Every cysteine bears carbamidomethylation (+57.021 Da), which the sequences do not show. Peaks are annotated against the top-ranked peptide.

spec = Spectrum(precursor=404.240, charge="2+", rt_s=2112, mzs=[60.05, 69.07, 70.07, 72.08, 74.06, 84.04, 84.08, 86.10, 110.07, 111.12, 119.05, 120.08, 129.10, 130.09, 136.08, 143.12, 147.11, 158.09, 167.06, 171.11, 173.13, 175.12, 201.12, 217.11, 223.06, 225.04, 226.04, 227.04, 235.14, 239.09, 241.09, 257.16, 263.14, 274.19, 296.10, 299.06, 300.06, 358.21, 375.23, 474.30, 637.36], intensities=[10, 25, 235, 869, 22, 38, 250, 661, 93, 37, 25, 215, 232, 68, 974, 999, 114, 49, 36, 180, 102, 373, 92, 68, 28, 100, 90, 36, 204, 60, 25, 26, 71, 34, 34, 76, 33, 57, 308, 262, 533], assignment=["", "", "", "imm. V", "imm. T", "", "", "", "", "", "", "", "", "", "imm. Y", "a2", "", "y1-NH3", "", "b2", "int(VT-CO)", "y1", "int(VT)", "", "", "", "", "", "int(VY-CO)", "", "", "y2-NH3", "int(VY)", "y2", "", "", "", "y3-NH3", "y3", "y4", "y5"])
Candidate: AVYVTVR [high]
PTMs: none; Molecular formula: C37H62N10O10; Matched intensity: 67%; Cleavages seen: 5 of 6; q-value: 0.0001; Order taken from the database: A1-V2

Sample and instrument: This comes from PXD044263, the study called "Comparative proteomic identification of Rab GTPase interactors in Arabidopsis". Origin (species): Arabidopsis thaliana. Sample details: strain: Col-0; material: roots; treatment: naphthyl acetic acid; dose: 5 µM; time: 3 days after treatment (17 days growth); medium: 0.3x Murashige and Skoog, 1% sucrose, liquid; extract: anti-GFP co-immunoprecipitation of crosslinked microsomes. Digestion protease: trypsin. The peptides were measured on Q Exactive.